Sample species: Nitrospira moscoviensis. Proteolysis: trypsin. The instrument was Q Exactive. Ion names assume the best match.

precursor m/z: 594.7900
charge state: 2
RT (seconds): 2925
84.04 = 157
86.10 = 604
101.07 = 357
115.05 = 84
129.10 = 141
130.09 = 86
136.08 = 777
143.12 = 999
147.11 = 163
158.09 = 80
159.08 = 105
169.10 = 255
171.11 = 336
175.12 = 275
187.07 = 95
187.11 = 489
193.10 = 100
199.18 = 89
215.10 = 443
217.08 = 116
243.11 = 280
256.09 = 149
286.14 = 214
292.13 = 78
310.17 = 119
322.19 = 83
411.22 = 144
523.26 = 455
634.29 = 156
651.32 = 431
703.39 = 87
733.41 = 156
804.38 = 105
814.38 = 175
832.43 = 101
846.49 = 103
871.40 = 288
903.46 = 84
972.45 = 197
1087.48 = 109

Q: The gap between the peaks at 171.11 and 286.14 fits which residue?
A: Taking the difference yields 115.03, in agreement with aspartate (D), residue mass 115.03.

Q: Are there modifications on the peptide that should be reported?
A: The answer is no.

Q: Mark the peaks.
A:
y1	147.11
y2	310.17
y3	411.22
y6	804.38
b2	171.11
b3	286.14
y1-H2O	129.10
y1-NH3	130.09
a2	143.12
immonium E-H2O	84.04
immonium L/I	86.10
immonium Y	136.08

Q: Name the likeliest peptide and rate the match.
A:
  GLDVETYTYK - 99%

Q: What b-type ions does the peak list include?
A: b2 and b3.